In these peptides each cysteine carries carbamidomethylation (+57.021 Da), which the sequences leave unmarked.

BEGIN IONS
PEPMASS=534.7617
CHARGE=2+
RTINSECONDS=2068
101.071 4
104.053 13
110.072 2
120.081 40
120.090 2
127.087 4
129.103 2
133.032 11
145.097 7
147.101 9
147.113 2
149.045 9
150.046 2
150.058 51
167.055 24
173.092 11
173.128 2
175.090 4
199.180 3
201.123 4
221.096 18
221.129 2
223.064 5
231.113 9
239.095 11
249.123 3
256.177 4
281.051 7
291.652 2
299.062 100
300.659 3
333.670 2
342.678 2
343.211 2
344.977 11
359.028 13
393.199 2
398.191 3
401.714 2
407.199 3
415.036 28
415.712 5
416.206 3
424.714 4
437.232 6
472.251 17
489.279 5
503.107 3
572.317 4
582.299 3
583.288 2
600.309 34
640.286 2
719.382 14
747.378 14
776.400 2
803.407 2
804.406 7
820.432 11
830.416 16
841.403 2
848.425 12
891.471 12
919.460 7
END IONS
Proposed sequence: RVSEQFTAM - secure, 99%
Chemical formula: C45H73N13O15S
Calculated monoisotopic mass: 1067.5070 Da
Mass error: +1.7 ppm
Intensity explained: 47%
Backbone bonds with an ion: 7 of 8
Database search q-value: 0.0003
Source protein: Tubulin beta-1/beta-2 chain (TUBB1, P04690)
Protein positions: 380-388
Taxon: Chlamydomonas reinhardtii
Assignments:
101.07	immonium Q
104.05	immonium M
120.08	immonium F
150.06	y1
221.10	y2
256.18	b2
291.65	b5-H2O^2
300.66	b5^2
343.21	b3
415.71	b7-H2O^2
416.21	b7-NH3^2
424.71	b7^2
472.25	b4
572.32	a5
582.30	b5-H2O
583.29	b5-NH3
600.31	b5
719.38	a6
747.38	b6
820.43	a7
830.42	b7-H2O
848.43	b7
891.47	a8
919.46	b8

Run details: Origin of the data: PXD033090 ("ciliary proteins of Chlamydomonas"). Organism(s): Chlamydomonas reinhardtii. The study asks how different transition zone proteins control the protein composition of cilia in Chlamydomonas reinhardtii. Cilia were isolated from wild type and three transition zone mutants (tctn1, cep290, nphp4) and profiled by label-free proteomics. Recorded for this sample: strain: 21gr (CC-1690, mt+); genotype: wild type; material: cilia. The peptides result from digestion with trypsin. Instrument: Q Exactive HF, HCD.